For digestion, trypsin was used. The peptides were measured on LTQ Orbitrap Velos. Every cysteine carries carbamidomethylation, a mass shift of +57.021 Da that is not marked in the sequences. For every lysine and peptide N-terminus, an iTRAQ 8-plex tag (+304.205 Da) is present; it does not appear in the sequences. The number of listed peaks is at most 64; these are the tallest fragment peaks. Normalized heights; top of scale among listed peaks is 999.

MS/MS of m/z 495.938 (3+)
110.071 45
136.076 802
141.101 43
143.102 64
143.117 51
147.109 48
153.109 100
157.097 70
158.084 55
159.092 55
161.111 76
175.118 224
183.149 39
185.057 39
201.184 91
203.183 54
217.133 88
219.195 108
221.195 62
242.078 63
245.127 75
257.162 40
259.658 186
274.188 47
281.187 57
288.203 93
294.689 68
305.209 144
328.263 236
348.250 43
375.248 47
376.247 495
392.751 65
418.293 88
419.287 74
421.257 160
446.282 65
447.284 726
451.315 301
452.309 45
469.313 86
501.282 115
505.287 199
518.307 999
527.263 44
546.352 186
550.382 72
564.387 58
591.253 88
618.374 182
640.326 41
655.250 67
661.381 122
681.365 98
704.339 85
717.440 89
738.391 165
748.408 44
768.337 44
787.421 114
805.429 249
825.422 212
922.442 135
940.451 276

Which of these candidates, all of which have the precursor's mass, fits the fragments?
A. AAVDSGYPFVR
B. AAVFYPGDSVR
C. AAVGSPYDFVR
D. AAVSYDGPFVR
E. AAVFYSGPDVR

Chosen: A (AAVDSGYPFVR). Looking at matched b and y ions, we get 15 for A, 6 for B, 7 for C, 9 for D and 6 for E.

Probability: 0.99
Interpreted peaks:
mz,ion
518.307,y4
136.076,imm Y
447.284,b2
376.247,b1
940.451,y8
805.429,b6
175.118,y1
825.422,y7
259.658,y4^2
546.352,b3
738.391,y6
421.257,y3
305.209,tag ion
922.442,y8-H2O
661.381,b4
501.282,y4-NH3
787.421,b6-H2O
681.365,y5
217.133,int PF-CO
245.127,int PF
419.287,a2
274.188,y2
748.408,b5
348.250,a1
257.162,y2-NH3